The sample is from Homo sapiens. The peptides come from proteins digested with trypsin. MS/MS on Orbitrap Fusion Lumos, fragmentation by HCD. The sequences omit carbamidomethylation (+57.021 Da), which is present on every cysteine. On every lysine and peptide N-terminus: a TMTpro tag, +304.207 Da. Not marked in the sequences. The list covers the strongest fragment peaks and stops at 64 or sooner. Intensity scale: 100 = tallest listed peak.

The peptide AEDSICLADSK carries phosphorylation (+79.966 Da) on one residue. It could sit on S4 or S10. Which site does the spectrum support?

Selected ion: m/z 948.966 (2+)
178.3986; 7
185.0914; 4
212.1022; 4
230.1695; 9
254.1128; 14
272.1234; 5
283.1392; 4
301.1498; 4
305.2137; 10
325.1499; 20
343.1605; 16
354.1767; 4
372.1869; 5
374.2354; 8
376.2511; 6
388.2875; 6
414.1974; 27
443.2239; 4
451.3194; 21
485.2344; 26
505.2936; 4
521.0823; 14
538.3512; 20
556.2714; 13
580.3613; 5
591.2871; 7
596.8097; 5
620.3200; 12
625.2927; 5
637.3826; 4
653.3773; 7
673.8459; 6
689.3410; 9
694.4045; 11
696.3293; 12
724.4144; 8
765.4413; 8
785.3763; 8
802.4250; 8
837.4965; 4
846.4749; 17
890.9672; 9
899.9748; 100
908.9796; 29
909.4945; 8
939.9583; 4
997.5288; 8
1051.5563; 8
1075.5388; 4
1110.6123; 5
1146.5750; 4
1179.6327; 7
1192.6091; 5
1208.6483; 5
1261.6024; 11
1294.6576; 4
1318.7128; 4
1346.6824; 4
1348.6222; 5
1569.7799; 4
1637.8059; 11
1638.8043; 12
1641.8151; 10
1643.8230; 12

Ion evidence (y2 at 538.3512, y4 at 724.4144 and y6 at 997.5288) fits S4, not S10. Site = S4; peptide = AEDS(ph)ICLADSK.

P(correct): 99%
Peak annotations: {"305.2137": "tag ion", "376.2511": "b1", "451.3194": "y1", "505.2936": "b2", "538.3512": "y2", "620.3200": "b3", "653.3773": "y3", "689.3410": "b4-H3PO4", "724.4144": "y4", "802.4250": "b5-H3PO4", "837.4965": "y5", "899.9748": "p-H3PO4++", "939.9583": "p-H2O++", "997.5288": "y6", "1075.5388": "b7-H3PO4", "1110.6123": "y7", "1146.5750": "b8-H3PO4", "1179.6327": "y8-H3PO4", "1261.6024": "b9-H3PO4", "1294.6576": "y9-H3PO4"}